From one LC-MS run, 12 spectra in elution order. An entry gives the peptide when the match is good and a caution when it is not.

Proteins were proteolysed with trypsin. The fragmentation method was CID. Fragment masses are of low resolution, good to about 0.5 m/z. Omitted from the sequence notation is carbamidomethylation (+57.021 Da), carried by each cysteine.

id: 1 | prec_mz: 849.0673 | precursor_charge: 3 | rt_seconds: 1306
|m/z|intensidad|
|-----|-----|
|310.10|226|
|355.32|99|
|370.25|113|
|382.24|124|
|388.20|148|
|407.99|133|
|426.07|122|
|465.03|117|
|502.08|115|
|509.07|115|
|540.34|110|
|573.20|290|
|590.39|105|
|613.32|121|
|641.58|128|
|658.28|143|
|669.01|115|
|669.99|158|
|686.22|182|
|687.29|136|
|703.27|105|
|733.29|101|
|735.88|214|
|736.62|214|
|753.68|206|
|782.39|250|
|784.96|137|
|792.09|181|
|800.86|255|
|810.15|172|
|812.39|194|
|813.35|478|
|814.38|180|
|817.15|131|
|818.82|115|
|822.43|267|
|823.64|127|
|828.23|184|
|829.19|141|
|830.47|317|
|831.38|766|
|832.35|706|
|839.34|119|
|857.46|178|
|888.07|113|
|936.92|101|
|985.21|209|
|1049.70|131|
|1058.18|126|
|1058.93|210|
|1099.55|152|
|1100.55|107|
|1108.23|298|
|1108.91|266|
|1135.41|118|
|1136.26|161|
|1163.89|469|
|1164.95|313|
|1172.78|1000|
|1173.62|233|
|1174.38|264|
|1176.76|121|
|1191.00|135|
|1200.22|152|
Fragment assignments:
  590.39 y5
  735.88 y13²⁺
  1108.23 y19²⁺
  1172.78 y20²⁺ +E
  1135.41 b20²⁺
  540.34 b5-H2O
  800.86 b14²⁺ or y14²⁺
Match: TVEVEEEEEPKEGDEKPEGEKK selected as M+1 90%
Formula: C106H170N26O46
Backbone bonds with an ion: 5 of 21
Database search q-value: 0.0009

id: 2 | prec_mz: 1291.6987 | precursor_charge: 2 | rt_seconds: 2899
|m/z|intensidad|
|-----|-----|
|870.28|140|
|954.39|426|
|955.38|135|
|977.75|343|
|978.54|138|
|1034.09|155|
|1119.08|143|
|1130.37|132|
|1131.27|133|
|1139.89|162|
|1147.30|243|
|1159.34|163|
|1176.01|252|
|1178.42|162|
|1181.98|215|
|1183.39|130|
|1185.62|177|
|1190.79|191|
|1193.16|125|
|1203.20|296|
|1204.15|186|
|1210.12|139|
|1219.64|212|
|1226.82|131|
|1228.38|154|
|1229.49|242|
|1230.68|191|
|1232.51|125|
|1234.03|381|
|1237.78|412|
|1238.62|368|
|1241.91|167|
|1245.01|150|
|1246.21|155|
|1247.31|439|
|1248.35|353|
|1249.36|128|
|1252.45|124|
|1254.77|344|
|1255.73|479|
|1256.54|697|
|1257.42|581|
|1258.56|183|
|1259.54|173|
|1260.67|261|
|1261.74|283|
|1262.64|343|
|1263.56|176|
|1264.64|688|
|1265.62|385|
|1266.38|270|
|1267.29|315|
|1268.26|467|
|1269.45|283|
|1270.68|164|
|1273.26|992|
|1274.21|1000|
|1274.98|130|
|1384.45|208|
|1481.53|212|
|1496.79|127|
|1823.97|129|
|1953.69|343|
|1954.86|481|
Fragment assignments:
  1256.54 y13
  1953.69 y20
  977.75 y20²⁺
  1034.09 y21²⁺ +L
  1147.30 y23²⁺ +IL
  1823.97 b19
  1257.42 y13 M+1
  1954.86 y20 M+1
Match: SSGGILLPTTAQAKPQSGEVVAVGEGK selected as M+1 75%

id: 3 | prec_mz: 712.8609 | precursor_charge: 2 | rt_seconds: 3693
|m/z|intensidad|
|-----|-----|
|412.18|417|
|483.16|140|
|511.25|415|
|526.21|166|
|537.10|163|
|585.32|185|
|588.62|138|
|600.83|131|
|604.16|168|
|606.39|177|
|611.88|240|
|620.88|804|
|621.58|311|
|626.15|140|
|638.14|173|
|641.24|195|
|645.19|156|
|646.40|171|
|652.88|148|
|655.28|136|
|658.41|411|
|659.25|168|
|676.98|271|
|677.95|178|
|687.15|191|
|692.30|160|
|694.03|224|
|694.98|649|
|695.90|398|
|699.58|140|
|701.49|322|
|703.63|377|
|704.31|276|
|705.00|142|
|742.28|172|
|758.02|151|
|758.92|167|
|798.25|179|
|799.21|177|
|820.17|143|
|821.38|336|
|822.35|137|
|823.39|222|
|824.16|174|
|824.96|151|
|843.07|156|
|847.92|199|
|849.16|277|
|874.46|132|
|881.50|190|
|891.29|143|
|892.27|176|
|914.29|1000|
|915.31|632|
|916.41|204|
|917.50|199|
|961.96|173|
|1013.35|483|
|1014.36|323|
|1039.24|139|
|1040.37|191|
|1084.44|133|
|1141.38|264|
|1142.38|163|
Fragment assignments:
  526.21 y4
  641.24 y5 +D
  742.28 y6 +T
  914.29 y8 +N(+0.98)G
  1013.35 y9 +V
  1084.44 y10 +A
  1141.38 y11 +G
  620.88 y12²⁺ +V
  412.18 b5
  511.25 b6 +V
  483.16 a6
  703.63 precursor-H2O²⁺
  915.31 y8 M+1
  1014.36 y9 M+1
  1142.38 y11 M+1
Match: ALVGAVN(+0.98)GTDFGFR 98%
Formula: C64H97N17O20
Backbone bonds with an ion: 8 of 13
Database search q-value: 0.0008

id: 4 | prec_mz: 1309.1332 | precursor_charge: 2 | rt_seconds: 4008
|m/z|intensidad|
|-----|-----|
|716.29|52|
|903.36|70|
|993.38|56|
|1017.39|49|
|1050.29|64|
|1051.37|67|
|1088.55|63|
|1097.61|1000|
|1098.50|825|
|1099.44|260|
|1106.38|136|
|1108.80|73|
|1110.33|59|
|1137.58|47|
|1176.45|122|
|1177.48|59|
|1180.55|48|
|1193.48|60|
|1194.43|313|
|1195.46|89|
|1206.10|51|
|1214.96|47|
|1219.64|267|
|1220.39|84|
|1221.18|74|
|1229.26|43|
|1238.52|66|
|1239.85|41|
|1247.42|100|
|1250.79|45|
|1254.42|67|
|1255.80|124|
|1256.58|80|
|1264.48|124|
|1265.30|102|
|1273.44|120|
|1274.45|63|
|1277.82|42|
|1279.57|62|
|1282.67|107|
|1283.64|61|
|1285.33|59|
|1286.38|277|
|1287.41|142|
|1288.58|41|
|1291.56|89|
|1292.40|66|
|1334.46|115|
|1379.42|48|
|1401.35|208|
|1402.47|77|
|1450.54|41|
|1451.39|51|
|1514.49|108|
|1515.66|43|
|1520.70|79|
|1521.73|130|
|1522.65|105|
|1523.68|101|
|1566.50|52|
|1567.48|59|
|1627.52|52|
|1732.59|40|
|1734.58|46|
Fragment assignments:
  1264.48 y11
  1137.58 b10
  1238.52 b11 +T
  1334.46 b12-H2O
  1265.30 y11 M+1
Match: FNKVNYANVSTNNYALDEIQEVA selected as M+1 35%; FNKVNYANVSTNN(+0.98)YALDEIQEVA 15%
A deamidated peptide is hard to tell from a heavier isotope of the unmodified one.

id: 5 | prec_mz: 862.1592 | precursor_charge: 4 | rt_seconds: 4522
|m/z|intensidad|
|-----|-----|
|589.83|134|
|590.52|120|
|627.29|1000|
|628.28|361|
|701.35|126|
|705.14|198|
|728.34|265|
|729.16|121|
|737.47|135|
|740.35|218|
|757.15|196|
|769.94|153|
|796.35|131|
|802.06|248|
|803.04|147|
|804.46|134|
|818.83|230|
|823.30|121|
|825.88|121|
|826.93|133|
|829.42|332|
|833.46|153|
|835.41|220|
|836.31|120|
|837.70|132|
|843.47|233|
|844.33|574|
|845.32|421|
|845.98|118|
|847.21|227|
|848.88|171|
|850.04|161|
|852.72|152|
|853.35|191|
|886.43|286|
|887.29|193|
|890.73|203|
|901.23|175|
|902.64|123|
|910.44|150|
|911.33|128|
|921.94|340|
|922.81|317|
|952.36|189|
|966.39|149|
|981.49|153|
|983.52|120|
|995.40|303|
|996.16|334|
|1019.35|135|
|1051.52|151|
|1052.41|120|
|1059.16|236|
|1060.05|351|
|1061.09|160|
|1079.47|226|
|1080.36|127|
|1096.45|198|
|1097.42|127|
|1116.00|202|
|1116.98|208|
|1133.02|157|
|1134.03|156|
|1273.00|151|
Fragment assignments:
  590.52 y6
  804.46 y8 +VD
  921.94 y17²⁺
  995.40 y18²⁺ +F
  1116.00 y20²⁺ +LQ
  823.30 b8
  728.34 b13²⁺
  802.06 b14²⁺ +F
  837.70 b15²⁺ +A
  952.36 b9 or b17²⁺
Match: SKQGDSYGEYVLQFADDFSYKDPVDGSVVTK selected as M+1 90%
Formula: C154H226N36O54
Backbone bonds with an ion: 7 of 30
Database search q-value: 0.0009

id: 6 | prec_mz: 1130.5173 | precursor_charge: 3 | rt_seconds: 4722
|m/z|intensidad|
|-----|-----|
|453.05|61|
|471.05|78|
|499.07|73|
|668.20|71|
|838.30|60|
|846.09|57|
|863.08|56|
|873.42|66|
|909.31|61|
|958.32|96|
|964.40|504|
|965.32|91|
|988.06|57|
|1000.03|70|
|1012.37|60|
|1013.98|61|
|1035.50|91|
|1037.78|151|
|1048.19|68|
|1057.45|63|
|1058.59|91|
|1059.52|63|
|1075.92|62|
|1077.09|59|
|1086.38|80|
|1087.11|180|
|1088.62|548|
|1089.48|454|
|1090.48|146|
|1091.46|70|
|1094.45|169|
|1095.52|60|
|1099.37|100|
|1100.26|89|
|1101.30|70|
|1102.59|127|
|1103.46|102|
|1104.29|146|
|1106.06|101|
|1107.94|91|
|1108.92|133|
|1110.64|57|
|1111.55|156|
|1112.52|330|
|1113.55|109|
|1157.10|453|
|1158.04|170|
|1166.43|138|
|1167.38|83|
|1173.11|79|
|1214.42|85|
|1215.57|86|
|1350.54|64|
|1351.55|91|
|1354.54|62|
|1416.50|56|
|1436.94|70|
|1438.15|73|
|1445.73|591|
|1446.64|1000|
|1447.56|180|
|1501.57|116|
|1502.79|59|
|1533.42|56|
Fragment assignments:
  1000.03 y19²⁺
  1035.50 y20²⁺ +A
  1108.92 y21²⁺ +F
  1166.43 y22²⁺ +D
  1445.73 y28²⁺
  964.40 y28³⁺
  1037.78 y30³⁺ +GY
  499.07 b4
  958.32 b9
  1057.45 b10 +V
  1215.57 b23-H2O²⁺
Match: YDGYPSGSMVDFACDEDGSPILAVSSLAVHTK selected as M+1 90%
Formula: C147H222N36O52S2
Backbone bonds with an ion: 7 of 31
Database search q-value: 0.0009

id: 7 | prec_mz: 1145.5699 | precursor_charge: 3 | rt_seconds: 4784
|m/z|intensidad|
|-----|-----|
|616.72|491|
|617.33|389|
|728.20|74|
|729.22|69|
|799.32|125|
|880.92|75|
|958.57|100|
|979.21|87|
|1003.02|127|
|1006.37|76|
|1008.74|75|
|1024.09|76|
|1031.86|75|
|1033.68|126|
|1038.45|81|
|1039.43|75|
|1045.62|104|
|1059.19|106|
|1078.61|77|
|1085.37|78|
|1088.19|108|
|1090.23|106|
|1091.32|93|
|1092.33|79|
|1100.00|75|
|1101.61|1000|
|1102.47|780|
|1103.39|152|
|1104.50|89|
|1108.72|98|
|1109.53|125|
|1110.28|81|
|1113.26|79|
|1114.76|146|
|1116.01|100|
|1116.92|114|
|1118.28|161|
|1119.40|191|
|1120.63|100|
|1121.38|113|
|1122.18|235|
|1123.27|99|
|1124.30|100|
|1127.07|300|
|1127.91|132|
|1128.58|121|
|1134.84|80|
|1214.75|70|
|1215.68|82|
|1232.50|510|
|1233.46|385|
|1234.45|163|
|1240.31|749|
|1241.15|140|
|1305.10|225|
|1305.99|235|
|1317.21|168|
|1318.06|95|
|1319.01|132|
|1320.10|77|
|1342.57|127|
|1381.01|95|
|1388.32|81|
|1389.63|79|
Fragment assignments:
  799.32 y8
  1038.45 y11 +PAA
  1232.50 y13 +PP
  616.72 y13²⁺
  1088.19 y21²⁺
  1381.01 y26²⁺
  1101.61 b19²⁺
  1214.75 y13-H2O
  1215.68 y13-NH3
  1233.46 y13 M+1
Match: GYPVWADPNCVEPFLNENVPPPAAAPSIVNAK selected as M+1 60%

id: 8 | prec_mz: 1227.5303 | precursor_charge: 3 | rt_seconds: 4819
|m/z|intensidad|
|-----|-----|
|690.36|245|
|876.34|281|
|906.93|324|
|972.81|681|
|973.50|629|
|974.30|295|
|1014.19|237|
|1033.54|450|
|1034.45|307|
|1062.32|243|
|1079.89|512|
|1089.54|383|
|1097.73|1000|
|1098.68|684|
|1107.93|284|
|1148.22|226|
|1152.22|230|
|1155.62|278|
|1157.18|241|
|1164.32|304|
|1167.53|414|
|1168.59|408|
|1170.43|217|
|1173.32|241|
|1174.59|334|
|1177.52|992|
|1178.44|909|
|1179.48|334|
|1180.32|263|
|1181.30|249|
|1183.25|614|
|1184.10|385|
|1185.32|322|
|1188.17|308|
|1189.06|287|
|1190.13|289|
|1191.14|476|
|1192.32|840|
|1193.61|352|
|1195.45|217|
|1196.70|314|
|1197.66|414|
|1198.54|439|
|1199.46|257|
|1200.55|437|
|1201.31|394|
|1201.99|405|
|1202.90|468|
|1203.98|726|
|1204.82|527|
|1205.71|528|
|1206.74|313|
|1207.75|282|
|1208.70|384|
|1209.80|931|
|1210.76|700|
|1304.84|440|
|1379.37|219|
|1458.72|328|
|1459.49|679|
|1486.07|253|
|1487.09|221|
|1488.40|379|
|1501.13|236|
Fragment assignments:
  876.34 y8
  1062.32 y9 +W
  690.36 y12²⁺ +PGY
  1097.73 y21²⁺
  1177.52 y22²⁺ +C
  1195.45 b11-H2O
Match: MESLCDSDGSMLCPAGGVGVYNPGYWGMNIEQGK selected as M+1 60%

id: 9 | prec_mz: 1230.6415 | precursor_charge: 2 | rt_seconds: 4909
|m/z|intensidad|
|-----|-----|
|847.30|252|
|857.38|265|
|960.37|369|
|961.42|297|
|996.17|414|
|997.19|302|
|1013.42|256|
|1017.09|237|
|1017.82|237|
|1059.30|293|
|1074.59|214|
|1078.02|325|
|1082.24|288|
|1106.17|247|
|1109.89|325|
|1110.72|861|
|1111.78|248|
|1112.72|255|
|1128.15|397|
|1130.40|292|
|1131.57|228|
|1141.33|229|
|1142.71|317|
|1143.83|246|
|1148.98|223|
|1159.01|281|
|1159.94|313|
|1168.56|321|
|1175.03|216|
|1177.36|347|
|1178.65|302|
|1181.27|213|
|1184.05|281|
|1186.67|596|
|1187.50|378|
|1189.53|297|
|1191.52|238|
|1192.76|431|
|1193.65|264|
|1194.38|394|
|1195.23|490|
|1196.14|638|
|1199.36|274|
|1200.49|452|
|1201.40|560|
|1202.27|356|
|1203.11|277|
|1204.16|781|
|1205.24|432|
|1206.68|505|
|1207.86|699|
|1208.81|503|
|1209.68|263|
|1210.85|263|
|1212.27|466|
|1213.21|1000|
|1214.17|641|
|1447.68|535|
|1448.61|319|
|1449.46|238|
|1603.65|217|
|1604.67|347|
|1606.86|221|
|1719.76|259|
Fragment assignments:
  847.30 y9
  960.37 y10 +L
  1447.68 y15
  1603.65 y17 +GV
  1130.40 y23²⁺
  857.38 b8
  1013.42 b10 +GV
  1448.61 y15 M+1
Match: ISTNVNLDGVDTSAILAEATSAVAK 30%; ASGELVAIGRQWM(+15.99)TSTRARPEK 10%
More than one sequence is compatible with the scan.

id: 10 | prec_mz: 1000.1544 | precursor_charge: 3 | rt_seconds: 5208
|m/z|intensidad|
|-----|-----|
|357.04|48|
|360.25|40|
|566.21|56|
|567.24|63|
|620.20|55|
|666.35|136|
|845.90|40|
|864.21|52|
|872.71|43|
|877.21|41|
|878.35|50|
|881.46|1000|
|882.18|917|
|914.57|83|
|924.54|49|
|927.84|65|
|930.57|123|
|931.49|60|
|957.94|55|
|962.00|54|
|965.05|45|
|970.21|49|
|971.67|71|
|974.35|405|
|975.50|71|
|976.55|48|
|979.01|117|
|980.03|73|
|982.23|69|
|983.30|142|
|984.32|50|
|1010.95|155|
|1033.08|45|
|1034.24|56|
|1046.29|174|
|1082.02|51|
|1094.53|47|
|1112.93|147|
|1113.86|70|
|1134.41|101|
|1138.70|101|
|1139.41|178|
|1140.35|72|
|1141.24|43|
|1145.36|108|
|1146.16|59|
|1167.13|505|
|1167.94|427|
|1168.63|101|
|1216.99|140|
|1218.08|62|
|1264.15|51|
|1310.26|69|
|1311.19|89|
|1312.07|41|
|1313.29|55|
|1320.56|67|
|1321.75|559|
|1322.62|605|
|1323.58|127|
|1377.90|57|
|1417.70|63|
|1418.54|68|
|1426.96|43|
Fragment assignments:
  360.25 y3 +NVK
  1139.41 y9
  962.00 y16²⁺
  1010.95 y17²⁺ +P
  1046.29 y18²⁺ +A
  1138.70 y20²⁺ +NA
  1167.13 y21²⁺ +G
  1216.99 y22²⁺ +V
  1321.75 y24²⁺ +PL
  357.04 b4
  567.24 b6 +PL
  666.35 b7 +V
  930.57 b19²⁺
  1311.19 b25-H2O²⁺
  1417.70 b27-H2O²⁺
  1140.35 y9 M+1
Match: AGEVPLVGNAAPDFEAEAVFDQEFINVK + a sodium ion in place of a proton (+21.982 Da) (site open) 40%

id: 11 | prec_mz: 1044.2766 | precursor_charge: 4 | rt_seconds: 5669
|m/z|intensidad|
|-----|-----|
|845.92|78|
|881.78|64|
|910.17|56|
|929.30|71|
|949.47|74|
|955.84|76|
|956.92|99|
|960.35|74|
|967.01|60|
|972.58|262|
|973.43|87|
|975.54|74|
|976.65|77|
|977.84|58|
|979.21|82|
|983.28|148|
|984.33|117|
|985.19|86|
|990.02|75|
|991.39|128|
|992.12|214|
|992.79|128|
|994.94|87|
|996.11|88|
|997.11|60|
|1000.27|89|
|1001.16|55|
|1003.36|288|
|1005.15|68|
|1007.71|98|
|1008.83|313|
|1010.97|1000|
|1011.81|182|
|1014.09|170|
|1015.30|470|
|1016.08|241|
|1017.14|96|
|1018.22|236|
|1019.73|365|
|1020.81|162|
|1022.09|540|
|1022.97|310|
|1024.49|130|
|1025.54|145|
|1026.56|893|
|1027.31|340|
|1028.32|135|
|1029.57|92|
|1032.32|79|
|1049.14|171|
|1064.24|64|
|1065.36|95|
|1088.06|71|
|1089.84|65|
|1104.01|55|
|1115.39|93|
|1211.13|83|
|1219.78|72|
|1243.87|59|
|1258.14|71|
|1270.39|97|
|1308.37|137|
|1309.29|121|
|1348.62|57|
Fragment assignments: none
Match: unknown

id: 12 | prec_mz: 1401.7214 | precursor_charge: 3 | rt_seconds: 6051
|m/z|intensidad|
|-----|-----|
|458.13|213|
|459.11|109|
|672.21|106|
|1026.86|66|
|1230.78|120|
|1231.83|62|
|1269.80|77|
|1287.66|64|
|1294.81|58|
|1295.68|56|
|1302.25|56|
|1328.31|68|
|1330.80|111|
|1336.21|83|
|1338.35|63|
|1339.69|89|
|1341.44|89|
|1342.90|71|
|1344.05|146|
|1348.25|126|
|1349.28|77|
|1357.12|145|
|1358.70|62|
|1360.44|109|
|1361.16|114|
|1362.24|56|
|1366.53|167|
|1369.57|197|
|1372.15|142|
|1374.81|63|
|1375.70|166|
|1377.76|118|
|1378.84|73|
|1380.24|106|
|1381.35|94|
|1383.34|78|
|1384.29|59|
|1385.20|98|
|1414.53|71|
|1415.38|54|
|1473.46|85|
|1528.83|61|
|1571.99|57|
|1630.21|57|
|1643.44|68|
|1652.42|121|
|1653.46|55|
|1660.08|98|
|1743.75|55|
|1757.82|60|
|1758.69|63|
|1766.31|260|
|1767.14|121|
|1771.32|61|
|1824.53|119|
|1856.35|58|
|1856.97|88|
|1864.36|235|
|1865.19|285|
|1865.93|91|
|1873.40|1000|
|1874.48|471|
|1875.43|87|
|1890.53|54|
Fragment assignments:
  458.13 y4
  672.21 y6 +DV
  1743.75 y15
  1856.97 y16 +I
  1287.66 y22²⁺
  1230.78 b22²⁺
  1473.46 b26²⁺
  1652.42 b29²⁺ +QTE
  1766.31 b31²⁺ +DI
  1873.40 b33²⁺ +DV
  1643.44 b29-H2O²⁺
  1864.36 b33-H2O²⁺
Match: AQEAVVNSRPFSETLVEVLYNIN(+0.98)EQLQTEDIDVPLTK 45%; AQEAVVNSRPFSETLVEVLYNINEQ(+0.98)LQTEDIDVPLTK 30%; AQEAVVNSRPFSETLVEVLYNINEQLQ(+0.98)TEDIDVPLTK 5%
Too few site-determining ions to place the modification firmly.